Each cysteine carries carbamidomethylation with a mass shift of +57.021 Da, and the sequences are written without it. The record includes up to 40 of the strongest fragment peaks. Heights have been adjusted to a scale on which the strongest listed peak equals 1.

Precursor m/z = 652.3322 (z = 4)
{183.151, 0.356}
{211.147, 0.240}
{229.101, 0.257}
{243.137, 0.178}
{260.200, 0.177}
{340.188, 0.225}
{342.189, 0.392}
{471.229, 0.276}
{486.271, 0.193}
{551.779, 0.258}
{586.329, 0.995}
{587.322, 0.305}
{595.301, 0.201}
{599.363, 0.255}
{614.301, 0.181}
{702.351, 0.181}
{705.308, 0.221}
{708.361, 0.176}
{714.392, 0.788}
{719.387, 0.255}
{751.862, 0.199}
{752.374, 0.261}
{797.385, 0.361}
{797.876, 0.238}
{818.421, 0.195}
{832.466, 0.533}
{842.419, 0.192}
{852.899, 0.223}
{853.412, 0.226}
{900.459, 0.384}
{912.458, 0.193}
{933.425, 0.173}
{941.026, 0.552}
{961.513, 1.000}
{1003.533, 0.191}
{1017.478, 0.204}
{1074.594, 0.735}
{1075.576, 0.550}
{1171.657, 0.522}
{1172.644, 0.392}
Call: LSGHLLSASDDHTVCLWDINAGPK
Est. probability: 0.60
Precursor neutral mass: 2605.300 Da
What each peak is: y6 599.363, b14-H2O^2 708.361, y7 714.392, b15^2 797.385

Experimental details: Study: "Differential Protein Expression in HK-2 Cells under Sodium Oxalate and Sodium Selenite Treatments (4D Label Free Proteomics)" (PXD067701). organism=Homo sapiens. Digested with trypsin. Measured on Q Exactive (HCD).